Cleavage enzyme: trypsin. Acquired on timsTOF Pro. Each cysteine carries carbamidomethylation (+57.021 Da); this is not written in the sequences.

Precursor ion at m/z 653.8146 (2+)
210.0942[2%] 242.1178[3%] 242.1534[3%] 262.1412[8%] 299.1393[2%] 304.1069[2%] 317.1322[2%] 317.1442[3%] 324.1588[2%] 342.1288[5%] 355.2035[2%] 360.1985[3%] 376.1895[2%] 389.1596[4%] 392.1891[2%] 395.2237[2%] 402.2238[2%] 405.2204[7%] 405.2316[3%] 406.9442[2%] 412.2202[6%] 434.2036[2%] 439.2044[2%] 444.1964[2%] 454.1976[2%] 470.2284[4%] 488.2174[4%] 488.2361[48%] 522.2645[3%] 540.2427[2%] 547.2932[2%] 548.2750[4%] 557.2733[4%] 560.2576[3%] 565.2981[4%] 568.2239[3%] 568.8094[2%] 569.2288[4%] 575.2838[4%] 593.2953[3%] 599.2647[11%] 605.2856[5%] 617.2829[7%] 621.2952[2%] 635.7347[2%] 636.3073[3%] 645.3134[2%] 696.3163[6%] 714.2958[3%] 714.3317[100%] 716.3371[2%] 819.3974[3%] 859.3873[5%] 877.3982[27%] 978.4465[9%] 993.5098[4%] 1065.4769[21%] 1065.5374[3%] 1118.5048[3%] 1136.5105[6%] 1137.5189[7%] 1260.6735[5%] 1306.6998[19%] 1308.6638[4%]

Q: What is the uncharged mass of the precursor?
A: In daltons, 1305.615, from (m/z − 1.00728) × 2.

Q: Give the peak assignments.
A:
| m/z | ion |
|---|---|
| 242.1534 | b3+ |
| 262.1412 | y2+ |
| 324.1588 | internal PEP |
| 342.1288 | internal PED |
| 412.2202 | b5-H2O+ |
| 439.2044 | y7++ |
| 470.2284 | y4-H2O+ |
| 488.2361 | y4+ |
| 560.2576 | y10-NH3++ |
| 565.2981 | a6+ |
| 568.2239 | internal PEPED |
| 575.2838 | b6-H2O+ |
| 593.2953 | b6+ |
| 599.2647 | y5-H2O+ |
| 617.2829 | y5+ |
| 645.3134 | precursor-NH3++ |
| 696.3163 | y6-H2O+ |
| 714.3317 | y6+ |
| 819.3974 | b8+ |
| 859.3873 | y7-H2O+ |
| 877.3982 | y7+ |
| 978.4465 | y8+ |
| 1065.4769 | y9+ |
| 1118.5048 | y10-H2O+ |
| 1136.5105 | y10+ |
| 1137.5189 | y10+ isotope |

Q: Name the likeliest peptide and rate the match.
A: GLASTYPEPEDK
Estimated confidence: 99%

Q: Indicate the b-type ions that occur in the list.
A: b3, b6 and b8.

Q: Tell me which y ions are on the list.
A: y2, y4, y5, y6, y7, y8, y9 and y10.